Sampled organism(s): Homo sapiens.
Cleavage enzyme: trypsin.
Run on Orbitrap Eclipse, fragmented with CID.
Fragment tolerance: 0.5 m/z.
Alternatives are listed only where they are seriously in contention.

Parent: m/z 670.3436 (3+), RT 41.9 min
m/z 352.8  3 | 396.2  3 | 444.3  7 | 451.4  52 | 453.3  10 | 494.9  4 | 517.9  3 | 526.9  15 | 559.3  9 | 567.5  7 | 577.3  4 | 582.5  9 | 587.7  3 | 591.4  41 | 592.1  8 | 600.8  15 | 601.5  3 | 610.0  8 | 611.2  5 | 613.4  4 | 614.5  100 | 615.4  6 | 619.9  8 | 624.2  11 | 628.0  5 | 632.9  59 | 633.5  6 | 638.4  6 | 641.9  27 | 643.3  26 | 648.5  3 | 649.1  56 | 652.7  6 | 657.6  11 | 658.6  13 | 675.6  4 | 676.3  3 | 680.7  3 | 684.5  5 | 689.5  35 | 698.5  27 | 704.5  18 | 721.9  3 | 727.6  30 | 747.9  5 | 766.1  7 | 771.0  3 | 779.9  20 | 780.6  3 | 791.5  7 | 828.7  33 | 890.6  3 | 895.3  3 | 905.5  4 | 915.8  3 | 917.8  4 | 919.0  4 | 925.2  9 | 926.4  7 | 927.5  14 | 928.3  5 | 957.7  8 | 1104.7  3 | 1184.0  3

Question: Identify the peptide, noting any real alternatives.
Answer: (tmtpro)-MMHSNM(ox)ETLYK(tmtpro) (99%)

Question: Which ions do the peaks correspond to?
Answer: 614.5 (y2) | 632.9 (b8-H2O^2+) | 451.4 (y1) | 591.4 (b7^2+) | 689.5 (b9-H2O^2+) | 828.7 (y4) | 727.6 (y3) | 698.5 (b9^2+) | 641.9 (b8^2+) | 779.9 (b10^2+) | 704.5 (b3) | 526.9 (b6^2+) | 453.3 (b5^2+) | 582.5 (b7-H2O^2+) | 610.0 (y7^2+) | 957.7 (y5) | 791.5 (b4) | 567.5 (b2) | 615.4 (y2 M+1) | 905.5 (b5) | 1104.7 (y6) | 721.9 (y9^2+)

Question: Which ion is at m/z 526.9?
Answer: Assignment for m/z 526.9: b6^2+, i.e. the first 6 residues (MMHSNM), charge 2+.

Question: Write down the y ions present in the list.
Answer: y1, y2, y3, y4, y5, y6, y7 and y9.